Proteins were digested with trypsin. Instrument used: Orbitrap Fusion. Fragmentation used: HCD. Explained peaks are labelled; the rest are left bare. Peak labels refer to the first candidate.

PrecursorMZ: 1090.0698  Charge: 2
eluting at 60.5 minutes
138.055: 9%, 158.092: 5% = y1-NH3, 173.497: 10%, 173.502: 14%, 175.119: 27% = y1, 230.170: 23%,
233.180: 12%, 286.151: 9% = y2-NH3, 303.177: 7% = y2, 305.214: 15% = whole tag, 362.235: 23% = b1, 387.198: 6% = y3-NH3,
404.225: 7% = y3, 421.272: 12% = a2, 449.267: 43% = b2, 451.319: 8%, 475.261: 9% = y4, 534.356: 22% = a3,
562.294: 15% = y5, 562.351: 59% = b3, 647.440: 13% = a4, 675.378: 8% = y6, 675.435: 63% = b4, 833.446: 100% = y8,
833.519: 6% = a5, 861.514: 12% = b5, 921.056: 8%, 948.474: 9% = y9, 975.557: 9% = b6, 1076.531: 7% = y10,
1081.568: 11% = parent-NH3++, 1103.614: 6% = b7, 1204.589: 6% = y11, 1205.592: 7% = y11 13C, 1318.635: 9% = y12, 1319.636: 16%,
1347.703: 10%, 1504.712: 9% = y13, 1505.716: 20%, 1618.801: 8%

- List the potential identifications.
  [+304.2071]-GSLLWNQQDGTLSATQR
Conf.: 99%

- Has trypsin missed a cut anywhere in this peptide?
  There are none.

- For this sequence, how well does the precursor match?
  The calculated m/z equals 1090.0750; accordingly, the error equals -4.7 ppm.

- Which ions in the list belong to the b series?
  b1, b2, b3, b4, b5, b6 and b7.

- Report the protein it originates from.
  ER membrane protein complex subunit 10 (Emc10, Q6AYH6), residues 72 to 88.